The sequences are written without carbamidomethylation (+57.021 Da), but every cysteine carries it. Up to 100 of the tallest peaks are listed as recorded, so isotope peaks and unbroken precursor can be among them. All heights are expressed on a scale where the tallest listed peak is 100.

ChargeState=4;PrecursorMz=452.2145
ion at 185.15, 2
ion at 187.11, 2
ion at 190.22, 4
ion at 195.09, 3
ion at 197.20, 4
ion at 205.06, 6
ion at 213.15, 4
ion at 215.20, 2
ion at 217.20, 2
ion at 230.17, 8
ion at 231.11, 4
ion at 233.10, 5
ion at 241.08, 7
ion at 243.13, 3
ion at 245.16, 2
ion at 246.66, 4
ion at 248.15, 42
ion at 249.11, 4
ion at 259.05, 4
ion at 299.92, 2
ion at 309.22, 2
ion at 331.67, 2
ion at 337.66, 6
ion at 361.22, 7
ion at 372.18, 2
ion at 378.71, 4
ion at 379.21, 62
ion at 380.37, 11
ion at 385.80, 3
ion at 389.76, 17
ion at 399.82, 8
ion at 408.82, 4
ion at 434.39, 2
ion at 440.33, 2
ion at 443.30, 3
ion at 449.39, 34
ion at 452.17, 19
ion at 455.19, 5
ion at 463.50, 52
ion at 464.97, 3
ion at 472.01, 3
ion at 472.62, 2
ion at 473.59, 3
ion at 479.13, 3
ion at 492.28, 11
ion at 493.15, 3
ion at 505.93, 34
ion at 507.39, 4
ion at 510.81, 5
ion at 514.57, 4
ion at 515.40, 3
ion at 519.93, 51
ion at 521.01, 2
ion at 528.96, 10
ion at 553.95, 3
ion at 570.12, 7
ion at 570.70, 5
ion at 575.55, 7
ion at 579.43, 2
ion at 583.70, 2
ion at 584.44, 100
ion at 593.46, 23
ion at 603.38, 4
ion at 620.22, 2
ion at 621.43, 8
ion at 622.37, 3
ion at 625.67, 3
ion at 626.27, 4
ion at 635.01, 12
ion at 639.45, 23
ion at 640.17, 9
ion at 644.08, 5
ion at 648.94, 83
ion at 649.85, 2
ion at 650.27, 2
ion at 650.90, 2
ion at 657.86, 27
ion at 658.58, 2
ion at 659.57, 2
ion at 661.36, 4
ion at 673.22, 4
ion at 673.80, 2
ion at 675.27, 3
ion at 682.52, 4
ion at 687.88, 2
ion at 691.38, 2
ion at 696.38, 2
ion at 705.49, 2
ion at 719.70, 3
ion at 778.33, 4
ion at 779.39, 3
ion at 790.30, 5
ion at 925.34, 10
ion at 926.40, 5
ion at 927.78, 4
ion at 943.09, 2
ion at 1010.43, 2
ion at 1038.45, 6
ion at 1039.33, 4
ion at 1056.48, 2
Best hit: EEEHDRFLEEIMTK
Probability: 99%
Modifications: none; Formula: C77H120N20O28S; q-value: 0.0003
Identified fragments: y2-H2O at 230.17, b2-H2O at 241.08, y2 at 248.15, b2 at 259.05, y3-H2O at 361.22, y3 at 379.21, y3 isotope at 380.37, y9^3+ or b6-H2O^2+ at 389.76, y4 at 492.28, y4 isotope at 493.15, y8^2+ at 505.93, b8-H2O^2+ at 519.93, b8^2+ at 528.96, b9^2+ at 593.46, b5 at 640.17, b10-H2O^2+ at 648.94, b10^2+ at 657.86, b6-H2O at 778.33, b7-H2O at 925.34, y8 at 1010.43, b8 at 1056.48

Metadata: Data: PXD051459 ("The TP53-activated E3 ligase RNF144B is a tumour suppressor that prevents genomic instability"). Sample species: Mus musculus. The proteins underwent trypsin digestion. Run on Orbitrap Eclipse, fragmented with HCD. Fragment m/z values are accurate only to about 0.5.